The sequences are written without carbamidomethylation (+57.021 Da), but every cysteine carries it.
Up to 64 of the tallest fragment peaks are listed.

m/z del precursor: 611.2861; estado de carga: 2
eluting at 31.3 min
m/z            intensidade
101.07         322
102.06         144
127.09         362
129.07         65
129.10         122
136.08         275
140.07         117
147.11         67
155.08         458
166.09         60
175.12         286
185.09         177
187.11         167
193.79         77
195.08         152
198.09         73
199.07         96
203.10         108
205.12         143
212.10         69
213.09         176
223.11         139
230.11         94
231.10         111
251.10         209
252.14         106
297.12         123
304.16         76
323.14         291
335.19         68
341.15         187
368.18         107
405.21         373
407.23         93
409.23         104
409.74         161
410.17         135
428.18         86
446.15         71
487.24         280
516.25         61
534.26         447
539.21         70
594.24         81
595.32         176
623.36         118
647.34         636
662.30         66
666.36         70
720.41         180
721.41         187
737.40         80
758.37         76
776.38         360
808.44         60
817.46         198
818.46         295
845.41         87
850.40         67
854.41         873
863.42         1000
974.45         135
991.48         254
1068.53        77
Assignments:
863.42  y7+
647.34  y5+
534.26  y4+
405.21  y3+
776.38  y6+
101.07  Imm-Q
175.12  y1+
487.24  y8-H2O++
991.48  y8+
341.15  b3-H2O+
213.09  b2-H2O+
102.06  a1+
974.45  y8-NH3+
231.10  b2+
203.10  a2+
230.11  int(TQ)
845.41  y7-H2O+
428.18  b4-H2O+
304.16  y2+
758.37  y6-H2O+
212.10  int(TQ-H2O)
516.25  y4-H2O+
Best candidate: ETQSQ[Deamidated]LETER
Est. probability: 99%
Mods: deamidation on Q5
Elemental formula: C48H80N14O23
Precursor error: +4.6 ppm
Backbone bonds with an ion: 8 of 9
Order not shown by the fragments: E1-T2

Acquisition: The analysed material came from Homo sapiens. Conditions of this sample: material: saliva; clinical group: healthy; fraction: 5. Digestion protease: trypsin. The method of fragmentation was HCD.